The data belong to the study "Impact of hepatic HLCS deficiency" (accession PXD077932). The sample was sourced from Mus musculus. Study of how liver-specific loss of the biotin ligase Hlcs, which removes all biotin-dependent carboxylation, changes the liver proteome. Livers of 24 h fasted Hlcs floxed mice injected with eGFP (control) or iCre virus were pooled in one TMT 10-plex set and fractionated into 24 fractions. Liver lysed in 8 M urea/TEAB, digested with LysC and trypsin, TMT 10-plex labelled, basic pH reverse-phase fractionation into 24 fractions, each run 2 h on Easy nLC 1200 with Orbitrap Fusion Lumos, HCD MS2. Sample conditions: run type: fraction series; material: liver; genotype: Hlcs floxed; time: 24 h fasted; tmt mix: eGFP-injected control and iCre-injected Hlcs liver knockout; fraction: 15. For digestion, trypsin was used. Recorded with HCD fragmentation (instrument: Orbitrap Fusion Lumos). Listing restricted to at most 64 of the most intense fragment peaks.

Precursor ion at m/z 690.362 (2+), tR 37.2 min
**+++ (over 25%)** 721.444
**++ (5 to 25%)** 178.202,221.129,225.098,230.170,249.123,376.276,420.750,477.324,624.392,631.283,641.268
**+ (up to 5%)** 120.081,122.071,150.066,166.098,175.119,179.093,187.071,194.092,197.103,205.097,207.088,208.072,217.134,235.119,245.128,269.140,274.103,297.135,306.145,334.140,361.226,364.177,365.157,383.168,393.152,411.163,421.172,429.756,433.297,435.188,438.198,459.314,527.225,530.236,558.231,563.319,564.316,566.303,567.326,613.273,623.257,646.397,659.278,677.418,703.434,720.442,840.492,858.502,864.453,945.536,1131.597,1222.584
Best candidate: TFGESHPFTK(tmt)
Assignment confidence: 99%
PTMs: a TMT 6/10/11-plex tag on K10 | Molecular formula: C61[13C]4H95N14[15N]O18 | Protein: Leukotriene A-4 hydrolase (Lta4h, P24527) | Residues: 356-365 | Order taken from the database: T1-F2
Peak assignments:
m/z 376.276: y1
m/z 477.324: y2
m/z 624.392: y3
m/z 721.444: y4
m/z 858.502: y5
m/z 429.756: y5++
m/z 945.536: y6
m/z 1131.597: y8
m/z 566.303: y8++
m/z 249.123: b2
m/z 306.145: b3
m/z 435.188: b4
m/z 659.278: b6
m/z 459.314: y2-H2O
m/z 703.434: y4-H2O
m/z 840.492: y5-H2O
m/z 420.750: y5-H2O++
m/z 641.268: b6-H2O
m/z 221.129: a2
m/z 631.283: a6
m/z 187.071: internal-GE
m/z 197.103: internal-SH-CO
m/z 205.097: internal-FG
m/z 207.088: internal-SH-H2O
m/z 217.134: internal-PF-CO
m/z 225.098: internal-SH
m/z 235.119: internal-HP
m/z 245.128: internal-PF
m/z 274.103: internal-GES
m/z 334.140: internal-FGE
m/z 411.163: internal-GESH
m/z 421.172: internal-FGES
m/z 120.081: imm(F)
m/z 230.170: whole tag